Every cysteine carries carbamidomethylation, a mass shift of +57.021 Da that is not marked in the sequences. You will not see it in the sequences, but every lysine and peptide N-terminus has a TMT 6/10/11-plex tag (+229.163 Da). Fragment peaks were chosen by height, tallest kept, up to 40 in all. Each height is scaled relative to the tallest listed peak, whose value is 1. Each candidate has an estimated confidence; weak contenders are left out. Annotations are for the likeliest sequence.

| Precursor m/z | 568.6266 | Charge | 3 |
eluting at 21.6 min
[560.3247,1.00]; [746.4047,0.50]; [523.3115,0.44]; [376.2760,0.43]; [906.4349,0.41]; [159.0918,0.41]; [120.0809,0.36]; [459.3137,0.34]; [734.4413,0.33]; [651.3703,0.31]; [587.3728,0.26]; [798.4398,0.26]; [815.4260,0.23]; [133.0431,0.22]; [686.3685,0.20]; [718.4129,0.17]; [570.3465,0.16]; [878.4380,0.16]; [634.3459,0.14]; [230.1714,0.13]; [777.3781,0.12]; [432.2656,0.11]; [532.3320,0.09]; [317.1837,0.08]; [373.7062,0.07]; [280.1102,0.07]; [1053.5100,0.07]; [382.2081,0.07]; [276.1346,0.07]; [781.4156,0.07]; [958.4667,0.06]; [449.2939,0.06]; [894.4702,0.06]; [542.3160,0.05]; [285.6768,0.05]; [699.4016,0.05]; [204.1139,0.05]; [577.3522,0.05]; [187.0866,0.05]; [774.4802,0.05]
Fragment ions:
| m/z | ion |
|---|---|
| 376.28 | y1 +K |
| 523.31 | y2 +M[+15.9949] |
| 651.37 | y3 +Q |
| 798.44 | y4 +F |
| 958.47 | y5 +C |
| 432.27 | b2 +TT |
| 560.32 | b3 +Q |
| 746.40 | b4 +W |
| 906.43 | b5 +C |
| 1053.51 | b6 +F |
| 459.31 | y2-CH4SO |
| 587.37 | y3-CH4SO |
| 634.35 | y3-NH3 |
| 734.44 | y4-CH4SO |
| 781.42 | y4-NH3 |
| 894.47 | y5-CH4SO |
| 542.32 | b3-H2O |
| 532.33 | a3 |
| 718.41 | a4 |
| 878.44 | a5 |
| 276.13 | int. FQ |
| 120.08 | immonium F |
| 133.04 | immonium C(cam) |
| 159.09 | immonium W |
| 230.17 | cleaved tag |
Candidate sequences: {"TTQWCFQM[+15.9949]K": "99%"}
Chemical formula: C70[13C]8H120N16[15N]2O20S2
Bonds covered: 7 of 8
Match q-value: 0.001
Species: Chlamydomonas reinhardtii
Observed mass: 1702.858 Da
Stretches of unproven order: T1-T2

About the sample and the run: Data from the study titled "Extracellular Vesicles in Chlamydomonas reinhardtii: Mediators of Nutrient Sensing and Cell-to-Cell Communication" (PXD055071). The analysed material came from Chlamydomonas reinhardtii. Experimental condition: material: extracellular vesicles from culture medium. Digestion of the proteins employed trypsin. Fragmentation was carried out by HCD, with Orbitrap Fusion as the instrument.